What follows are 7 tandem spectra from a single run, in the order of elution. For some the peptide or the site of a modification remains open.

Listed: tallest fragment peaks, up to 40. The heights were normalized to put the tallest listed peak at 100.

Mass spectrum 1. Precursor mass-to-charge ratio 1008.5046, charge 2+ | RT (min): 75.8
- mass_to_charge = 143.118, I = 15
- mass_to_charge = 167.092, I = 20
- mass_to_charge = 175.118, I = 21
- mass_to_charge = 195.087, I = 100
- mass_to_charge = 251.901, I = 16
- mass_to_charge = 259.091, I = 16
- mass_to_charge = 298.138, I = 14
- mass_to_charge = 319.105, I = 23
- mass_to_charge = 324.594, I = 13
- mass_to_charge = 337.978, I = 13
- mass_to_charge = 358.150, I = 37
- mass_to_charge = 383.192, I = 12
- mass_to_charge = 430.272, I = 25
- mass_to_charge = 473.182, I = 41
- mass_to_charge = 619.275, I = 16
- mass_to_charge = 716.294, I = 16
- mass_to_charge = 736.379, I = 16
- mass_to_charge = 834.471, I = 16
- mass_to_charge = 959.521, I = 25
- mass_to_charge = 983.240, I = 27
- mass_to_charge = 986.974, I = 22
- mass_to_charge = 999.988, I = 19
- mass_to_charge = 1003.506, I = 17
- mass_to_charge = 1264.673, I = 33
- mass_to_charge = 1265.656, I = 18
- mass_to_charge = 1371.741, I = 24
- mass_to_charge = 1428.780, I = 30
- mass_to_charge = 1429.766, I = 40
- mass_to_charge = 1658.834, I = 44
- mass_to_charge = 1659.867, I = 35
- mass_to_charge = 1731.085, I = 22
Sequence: GHYTEGAELVDSVLD[Carbamidomethyl]VVR
Chance of being right: 0.15
Other contenders: GHYTEGAELVD[Carbamidomethyl]SVLDVVR - 0.10
Too few site-determining ions to place the modification firmly.
Peak identities for the first candidate:
m/z 167.092: a(2)
m/z 175.118: y(1)
m/z 195.087: b(2)
m/z 358.150: b(3)
m/z 716.294: b(7)
m/z 959.521: y(8)
m/z 999.988: precursor-NH3++
m/z 1371.741: y(12)
m/z 1428.780: y(13)
m/z 1658.834: y(15)

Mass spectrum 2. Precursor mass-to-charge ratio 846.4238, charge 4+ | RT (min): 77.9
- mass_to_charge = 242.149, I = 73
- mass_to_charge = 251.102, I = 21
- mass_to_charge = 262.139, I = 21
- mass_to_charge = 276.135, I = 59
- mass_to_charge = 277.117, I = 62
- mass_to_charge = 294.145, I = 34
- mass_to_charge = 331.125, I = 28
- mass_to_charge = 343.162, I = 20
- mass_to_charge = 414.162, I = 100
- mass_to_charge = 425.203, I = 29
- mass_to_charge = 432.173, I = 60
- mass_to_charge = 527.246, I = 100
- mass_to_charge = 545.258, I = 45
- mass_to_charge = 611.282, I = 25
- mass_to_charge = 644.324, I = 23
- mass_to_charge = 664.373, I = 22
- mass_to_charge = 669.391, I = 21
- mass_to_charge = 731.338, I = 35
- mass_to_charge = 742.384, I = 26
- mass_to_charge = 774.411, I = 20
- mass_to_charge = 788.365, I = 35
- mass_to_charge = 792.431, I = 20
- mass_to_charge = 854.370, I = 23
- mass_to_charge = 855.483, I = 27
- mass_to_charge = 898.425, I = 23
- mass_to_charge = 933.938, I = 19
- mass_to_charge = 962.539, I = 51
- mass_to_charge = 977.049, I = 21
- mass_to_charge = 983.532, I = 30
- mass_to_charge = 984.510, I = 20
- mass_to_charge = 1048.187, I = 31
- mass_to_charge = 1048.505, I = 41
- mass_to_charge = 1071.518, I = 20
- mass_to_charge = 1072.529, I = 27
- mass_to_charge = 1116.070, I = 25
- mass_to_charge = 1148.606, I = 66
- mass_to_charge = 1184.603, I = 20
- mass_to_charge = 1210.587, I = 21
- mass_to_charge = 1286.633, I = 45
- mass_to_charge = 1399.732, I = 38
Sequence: [Carbamidomethyl]-LASYLDKVQALEEANNDLENKIQDWYDK
Chance of being right: 0.25
Peak identities:
m/z 242.149: b(2)
m/z 262.139: y(2)
m/z 425.203: y(3)
m/z 611.282: y(4)
m/z 854.370: y(6)
m/z 1071.518: y(27)+++

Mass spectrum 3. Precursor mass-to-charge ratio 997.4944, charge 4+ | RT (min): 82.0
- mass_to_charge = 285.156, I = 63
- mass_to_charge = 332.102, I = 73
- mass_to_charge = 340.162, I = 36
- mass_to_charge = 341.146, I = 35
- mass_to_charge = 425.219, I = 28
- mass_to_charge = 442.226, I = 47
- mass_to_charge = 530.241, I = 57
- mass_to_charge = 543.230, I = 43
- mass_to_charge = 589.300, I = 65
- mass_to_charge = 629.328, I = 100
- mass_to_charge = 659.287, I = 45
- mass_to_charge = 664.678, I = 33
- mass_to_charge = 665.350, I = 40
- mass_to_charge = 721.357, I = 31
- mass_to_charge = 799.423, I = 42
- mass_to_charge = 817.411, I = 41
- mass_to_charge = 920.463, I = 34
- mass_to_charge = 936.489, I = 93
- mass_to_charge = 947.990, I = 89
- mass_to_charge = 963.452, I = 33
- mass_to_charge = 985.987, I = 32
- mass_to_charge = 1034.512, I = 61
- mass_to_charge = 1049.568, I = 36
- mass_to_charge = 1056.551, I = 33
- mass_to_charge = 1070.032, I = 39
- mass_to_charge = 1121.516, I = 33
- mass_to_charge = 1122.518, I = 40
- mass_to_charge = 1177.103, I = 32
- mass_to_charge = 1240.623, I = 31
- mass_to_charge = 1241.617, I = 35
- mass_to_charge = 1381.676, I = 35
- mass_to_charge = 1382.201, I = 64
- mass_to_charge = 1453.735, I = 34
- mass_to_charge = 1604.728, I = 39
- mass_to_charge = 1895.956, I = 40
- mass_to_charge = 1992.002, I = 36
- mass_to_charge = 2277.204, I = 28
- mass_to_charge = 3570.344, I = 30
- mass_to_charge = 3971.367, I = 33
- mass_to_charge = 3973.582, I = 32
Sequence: [Carbamidomethyl]-NC[Carbamidomethyl]VVELNFGQKEEPFFPPPEEFVFIHAVPVEER
Chance of being right: 0.35
Peak identities:
m/z 332.102: b(2)
m/z 530.241: b(4)
m/z 629.328: y(5)
m/z 659.287: b(5)
m/z 664.678: y(17)+++
m/z 799.423: y(7)
m/z 936.489: y(8)
m/z 947.990: y(16)++
m/z 1034.512: y(26)+++
m/z 1049.568: y(9)
m/z 1070.032: y(18)++
m/z 1604.728: b(13)
m/z 1992.002: y(17)

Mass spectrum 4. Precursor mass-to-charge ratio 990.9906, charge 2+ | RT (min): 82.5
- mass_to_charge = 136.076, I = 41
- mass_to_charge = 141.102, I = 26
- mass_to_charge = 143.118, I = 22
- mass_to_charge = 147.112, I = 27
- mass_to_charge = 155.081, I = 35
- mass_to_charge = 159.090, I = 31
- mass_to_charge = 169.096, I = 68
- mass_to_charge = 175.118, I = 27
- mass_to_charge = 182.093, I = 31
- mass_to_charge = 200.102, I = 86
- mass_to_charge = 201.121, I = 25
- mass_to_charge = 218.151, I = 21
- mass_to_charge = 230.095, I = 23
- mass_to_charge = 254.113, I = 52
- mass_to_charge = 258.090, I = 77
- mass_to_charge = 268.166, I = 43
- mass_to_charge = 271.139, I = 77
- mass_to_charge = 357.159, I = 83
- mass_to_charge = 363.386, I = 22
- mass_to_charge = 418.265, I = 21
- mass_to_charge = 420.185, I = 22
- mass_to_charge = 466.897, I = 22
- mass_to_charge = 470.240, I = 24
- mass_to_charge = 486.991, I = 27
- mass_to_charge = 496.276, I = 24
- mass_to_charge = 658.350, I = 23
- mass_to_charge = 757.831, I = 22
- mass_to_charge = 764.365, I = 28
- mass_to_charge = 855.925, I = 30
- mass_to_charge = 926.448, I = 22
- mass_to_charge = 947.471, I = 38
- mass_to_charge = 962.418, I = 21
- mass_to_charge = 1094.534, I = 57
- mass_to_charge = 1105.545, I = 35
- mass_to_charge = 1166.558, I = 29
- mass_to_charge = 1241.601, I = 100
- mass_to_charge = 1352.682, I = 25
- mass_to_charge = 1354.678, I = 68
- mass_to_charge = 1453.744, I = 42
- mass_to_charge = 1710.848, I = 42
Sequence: QAAPC[Carbamidomethyl]VLFFDE[Carbamidomethyl]LDSIAK
Chance of being right: 0.30
Other contenders: QAAPC[Carbamidomethyl]VLFFD[Carbamidomethyl]ELDSIAK - 0.20; QAAPC[Carbamidomethyl]VLFFDELD[Carbamidomethyl]SIAK - 0.20
Too few site-determining ions to place the modification firmly.
Peak identities for the first candidate:
m/z 141.102: int AP-CO
m/z 147.112: y(1)
m/z 169.096: int AP
m/z 182.093: b(2)-H2O
m/z 200.102: b(2)
m/z 201.121: y(2)-NH3
m/z 218.151: y(2)
m/z 230.095: int PC[Carbamidomethyl]-CO
m/z 254.113: b(3)-NH3
m/z 258.090: int PC[Carbamidomethyl]
m/z 271.139: b(3)
m/z 357.159: int PC[Carbamidomethyl]V
m/z 418.265: y(4)
m/z 470.240: int PC[Carbamidomethyl]VL
m/z 855.925: y(14)++
m/z 947.471: y(8)
m/z 1094.534: y(9)
m/z 1241.601: y(10)
m/z 1354.678: y(11)
m/z 1453.744: y(12)
m/z 1710.848: y(14)

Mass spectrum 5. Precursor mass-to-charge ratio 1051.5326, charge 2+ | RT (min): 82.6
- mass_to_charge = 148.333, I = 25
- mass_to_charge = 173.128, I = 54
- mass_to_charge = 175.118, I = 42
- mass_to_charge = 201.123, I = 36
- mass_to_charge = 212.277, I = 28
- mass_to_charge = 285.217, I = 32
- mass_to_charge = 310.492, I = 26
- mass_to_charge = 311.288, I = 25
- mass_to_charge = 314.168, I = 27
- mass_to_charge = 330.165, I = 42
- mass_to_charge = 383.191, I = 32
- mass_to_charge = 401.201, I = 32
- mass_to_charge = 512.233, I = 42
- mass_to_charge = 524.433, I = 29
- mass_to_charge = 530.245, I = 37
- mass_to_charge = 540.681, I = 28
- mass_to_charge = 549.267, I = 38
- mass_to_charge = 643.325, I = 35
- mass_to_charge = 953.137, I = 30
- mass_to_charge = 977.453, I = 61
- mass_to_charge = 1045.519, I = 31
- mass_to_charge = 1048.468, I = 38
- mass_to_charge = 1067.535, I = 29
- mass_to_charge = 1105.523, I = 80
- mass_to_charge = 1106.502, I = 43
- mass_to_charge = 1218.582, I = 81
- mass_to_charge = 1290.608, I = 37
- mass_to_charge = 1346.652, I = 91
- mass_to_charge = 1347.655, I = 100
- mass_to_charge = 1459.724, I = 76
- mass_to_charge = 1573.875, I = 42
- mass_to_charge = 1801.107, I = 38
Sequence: SLEAEILQLQE[Carbamidomethyl]ELASSER
Chance of being right: 0.35
Other contenders: SLEAEILQLQEE[Carbamidomethyl]LASSER - 0.35
Too few site-determining ions to place the modification firmly.
Peak identities for the first candidate:
m/z 173.128: a(2)
m/z 175.118: y(1)
m/z 201.123: b(2)
m/z 314.168: int LEA
m/z 330.165: b(3)
m/z 383.191: b(4)-H2O
m/z 401.201: b(4)
m/z 512.233: b(5)-H2O
m/z 530.245: b(5)
m/z 549.267: y(5)
m/z 643.325: b(6)
m/z 977.453: y(8)
m/z 1105.523: y(9)
m/z 1218.582: y(10)
m/z 1346.652: y(11)
m/z 1347.655: y(11) 13C
m/z 1459.724: y(12)

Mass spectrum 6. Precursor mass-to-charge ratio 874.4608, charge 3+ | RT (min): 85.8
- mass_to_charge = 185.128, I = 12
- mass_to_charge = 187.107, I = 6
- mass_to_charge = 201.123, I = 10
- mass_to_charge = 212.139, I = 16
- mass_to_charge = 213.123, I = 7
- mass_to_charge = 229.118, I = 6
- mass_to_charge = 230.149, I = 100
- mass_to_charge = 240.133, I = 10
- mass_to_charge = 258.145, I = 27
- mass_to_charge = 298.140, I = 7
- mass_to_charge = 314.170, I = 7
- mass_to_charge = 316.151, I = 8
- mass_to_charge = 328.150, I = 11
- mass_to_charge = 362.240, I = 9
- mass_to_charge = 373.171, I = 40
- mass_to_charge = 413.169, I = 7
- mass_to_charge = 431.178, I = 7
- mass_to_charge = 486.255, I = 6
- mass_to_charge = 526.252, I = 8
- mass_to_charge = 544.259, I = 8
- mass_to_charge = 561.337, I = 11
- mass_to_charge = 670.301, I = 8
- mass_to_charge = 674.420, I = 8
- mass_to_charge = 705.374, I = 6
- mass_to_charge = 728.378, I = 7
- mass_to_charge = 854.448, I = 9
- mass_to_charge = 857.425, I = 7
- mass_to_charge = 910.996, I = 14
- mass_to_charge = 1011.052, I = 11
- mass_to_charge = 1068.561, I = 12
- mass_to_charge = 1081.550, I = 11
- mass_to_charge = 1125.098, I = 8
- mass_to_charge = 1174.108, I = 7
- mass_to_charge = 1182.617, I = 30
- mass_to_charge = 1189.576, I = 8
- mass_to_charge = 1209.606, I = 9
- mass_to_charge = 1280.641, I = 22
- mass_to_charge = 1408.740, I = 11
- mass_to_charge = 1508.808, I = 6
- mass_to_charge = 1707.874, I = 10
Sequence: [Carbamidomethyl]-SLDLDSIIAEVKAQYEDIAQKSK
Chance of being right: 0.75
Peak identities:
m/z 185.128: int IA
m/z 201.123: int SI
m/z 229.118: int LD
m/z 230.149: a(2)
m/z 240.133: b(2)-H2O
m/z 258.145: b(2)
m/z 298.140: int LDS-H2O
m/z 314.170: int IAE
m/z 316.151: int LDS
m/z 362.240: y(3)
m/z 373.171: b(3)
m/z 431.178: int DLDS
m/z 486.255: b(4)
m/z 561.337: y(5)
m/z 670.301: b(6)-H2O
m/z 674.420: y(6)
m/z 854.448: y(15)++
m/z 910.996: y(16)++
m/z 1011.052: y(18)++
m/z 1068.561: y(19)++
m/z 1081.550: y(9)
m/z 1125.098: y(20)++
m/z 1174.108: y(21)-NH3++
m/z 1182.617: y(21)++
m/z 1209.606: y(10)
m/z 1280.641: y(11)
m/z 1408.740: y(12)
m/z 1707.874: y(15)

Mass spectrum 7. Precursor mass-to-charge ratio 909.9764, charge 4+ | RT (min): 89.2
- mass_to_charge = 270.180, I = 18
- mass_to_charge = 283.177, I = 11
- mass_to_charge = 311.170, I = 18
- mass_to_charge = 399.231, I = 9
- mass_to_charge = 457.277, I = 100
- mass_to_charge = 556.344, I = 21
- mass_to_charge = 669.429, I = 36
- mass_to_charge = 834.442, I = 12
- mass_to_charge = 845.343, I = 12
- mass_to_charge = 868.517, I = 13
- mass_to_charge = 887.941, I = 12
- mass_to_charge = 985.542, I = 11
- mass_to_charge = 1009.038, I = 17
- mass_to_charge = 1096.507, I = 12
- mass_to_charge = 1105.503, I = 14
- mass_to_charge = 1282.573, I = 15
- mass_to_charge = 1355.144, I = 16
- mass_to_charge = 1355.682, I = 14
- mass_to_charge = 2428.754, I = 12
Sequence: IINDDQSFYADVYLEDGLIKQIGENLIVPGGVK at M+1
Chance of being right: 0.30
Other contenders: IINDDQSFYADVYLEDGLIKQIGEN[Deamidated]LIVPGGVK - 0.20; IINDDQSFYADVYLEDGLIKQ[Deamidated]IGENLIVPGGVK - 0.10
The 1 Da shift has two readings: isotope or deamidation.
Peak identities for the first candidate:
m/z 311.170: int VPGG
m/z 457.277: y(5)
m/z 556.344: y(6)
m/z 669.429: y(7)

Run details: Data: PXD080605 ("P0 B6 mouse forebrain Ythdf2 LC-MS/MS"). Species: Mus musculus. The study identifies proteins that interact with the m6A reader Ythdf2 in newborn (P0) mouse forebrain, and asks how m6A loss changes these interactions. Forebrain lysates from Mettl14 Nestin-Cre conditional knockout and wild-type mice were immunoprecipitated with an anti-Ythdf2 antibody or with control IgG, and the bound proteins were analysed by LC-MS/MS. Forebrain lysate co-immunoprecipitated with Ythdf2 antibody or IgG on Protein A/G Dynabeads; SDS-PAGE, in-gel reduction, alkylation and trypsin/Lys-C digestion; C18 cleanup; nanoLC (PepMap C18, 50 cm) on a Q Exactive Plus. Protease for the digest: trypsin. Setup: Q Exactive Plus, HCD.